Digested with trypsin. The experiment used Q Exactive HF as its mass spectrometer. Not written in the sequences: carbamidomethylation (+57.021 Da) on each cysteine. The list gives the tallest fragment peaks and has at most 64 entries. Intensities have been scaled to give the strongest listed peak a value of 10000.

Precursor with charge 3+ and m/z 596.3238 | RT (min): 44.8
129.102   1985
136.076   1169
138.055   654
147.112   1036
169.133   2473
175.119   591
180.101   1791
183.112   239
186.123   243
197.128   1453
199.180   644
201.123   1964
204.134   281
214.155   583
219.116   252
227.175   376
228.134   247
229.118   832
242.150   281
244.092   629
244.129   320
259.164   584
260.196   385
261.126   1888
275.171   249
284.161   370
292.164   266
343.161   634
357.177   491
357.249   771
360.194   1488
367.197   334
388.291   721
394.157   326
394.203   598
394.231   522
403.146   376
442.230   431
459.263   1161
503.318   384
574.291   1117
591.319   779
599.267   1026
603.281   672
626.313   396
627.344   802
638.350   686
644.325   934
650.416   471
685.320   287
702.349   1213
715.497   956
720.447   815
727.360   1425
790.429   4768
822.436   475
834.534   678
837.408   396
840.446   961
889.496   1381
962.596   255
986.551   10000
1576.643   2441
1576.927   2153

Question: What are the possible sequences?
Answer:
1. LM(ox)VVDQVPVSAEDKIK, probability 0.99

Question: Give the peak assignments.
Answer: 129.102 -> y1-H2O, 147.112 -> y1, 197.128 -> b2-CH4SO, 260.196 -> y2, 261.126 -> b2, 284.161 -> int. PVS, 343.161 -> int. VDQ, 360.194 -> b3, 388.291 -> y3, 403.146 -> int. SAED, 442.230 -> int. VVDQ, 459.263 -> b4, 503.318 -> y4, 574.291 -> b5, 599.267 -> int. PVSAED, 638.350 -> b6-CH4SO, 685.320 -> b6-NH3, 702.349 -> b6, 790.429 -> y7, 889.496 -> y8, 986.551 -> y9

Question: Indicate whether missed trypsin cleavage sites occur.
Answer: 1 missed: after K14.